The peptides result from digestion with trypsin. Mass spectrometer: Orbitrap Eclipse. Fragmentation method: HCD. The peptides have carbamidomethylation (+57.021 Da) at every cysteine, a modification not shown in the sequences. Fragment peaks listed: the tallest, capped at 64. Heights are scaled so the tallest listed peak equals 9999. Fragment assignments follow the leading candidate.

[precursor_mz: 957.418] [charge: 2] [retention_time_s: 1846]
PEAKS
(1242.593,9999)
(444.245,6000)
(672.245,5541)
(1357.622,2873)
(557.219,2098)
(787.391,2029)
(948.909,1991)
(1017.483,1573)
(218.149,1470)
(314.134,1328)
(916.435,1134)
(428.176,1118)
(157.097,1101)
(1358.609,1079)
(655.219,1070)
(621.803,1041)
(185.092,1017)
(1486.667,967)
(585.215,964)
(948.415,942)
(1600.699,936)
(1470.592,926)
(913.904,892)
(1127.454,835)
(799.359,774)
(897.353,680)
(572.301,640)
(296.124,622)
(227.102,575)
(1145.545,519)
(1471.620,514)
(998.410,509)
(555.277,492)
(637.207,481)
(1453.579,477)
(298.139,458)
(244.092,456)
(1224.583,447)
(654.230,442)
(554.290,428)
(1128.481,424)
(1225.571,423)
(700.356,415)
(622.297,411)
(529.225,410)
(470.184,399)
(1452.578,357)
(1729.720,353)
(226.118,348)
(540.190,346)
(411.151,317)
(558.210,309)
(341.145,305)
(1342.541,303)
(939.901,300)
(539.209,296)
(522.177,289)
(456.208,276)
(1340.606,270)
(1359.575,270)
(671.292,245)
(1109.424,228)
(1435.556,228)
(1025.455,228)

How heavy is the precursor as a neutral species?
Evaluating 2 × (m/z − 1.00728) gives 1912.821 Da.

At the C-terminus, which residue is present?
Lysine (K).

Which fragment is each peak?
157.097 -> a2, 185.092 -> b2, 218.149 -> y2, 226.118 -> internal PQ, 227.102 -> internal PE, 244.092 -> internal EN, 296.124 -> b3-18, 298.139 -> internal PEA, 314.134 -> b3, 341.145 -> internal PEN, 411.151 -> b4-17, 428.176 -> b4, 444.245 -> y4, 456.208 -> internal PQTE, 470.184 -> internal PENE, 529.225 -> a5, 539.209 -> b5-18, 540.190 -> b5-17, 554.290 -> y5-18, 555.277 -> y5-17, 557.219 -> b5, 572.301 -> y5, 585.215 -> internal PENED, 621.803 -> y11^2+, 654.230 -> b6-18, 655.219 -> b6-17, 672.245 -> b6, 700.356 -> y6, 787.391 -> y7, 897.353 -> b8, 913.904 -> y16^2+, 916.435 -> y8, 948.415 -> precursor-18^2+, 948.909 -> precursor-17^2+, 998.410 -> b9, 1017.483 -> y9, 1109.424 -> b10-18, 1127.454 -> b10, 1145.545 -> y10, 1224.583 -> y11-18, 1225.571 -> y11-17, 1242.593 -> y11, 1340.606 -> y12-17, 1342.541 -> b12, 1357.622 -> y12, 1452.578 -> b13-18, 1453.579 -> b13-17, 1470.592 -> b13, 1486.667 -> y13, 1600.699 -> y14

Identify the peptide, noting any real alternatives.
SPENEDPQTESQQPEAK (99%)

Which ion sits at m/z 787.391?
You are looking at y7 at m/z 787.391, which corresponds to the last 7 residues (SQQPEAK), charge 1+.

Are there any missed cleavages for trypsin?
None present.

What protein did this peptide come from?
BAG family molecular chaperone regulator 3 (Bag3, G3ICC2), residues 535 to 551; number of other genes with the same peptide: 1.

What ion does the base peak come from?
m/z 1242.593 = y11; the last 11 residues (PQTESQQPEAK), charge 1+.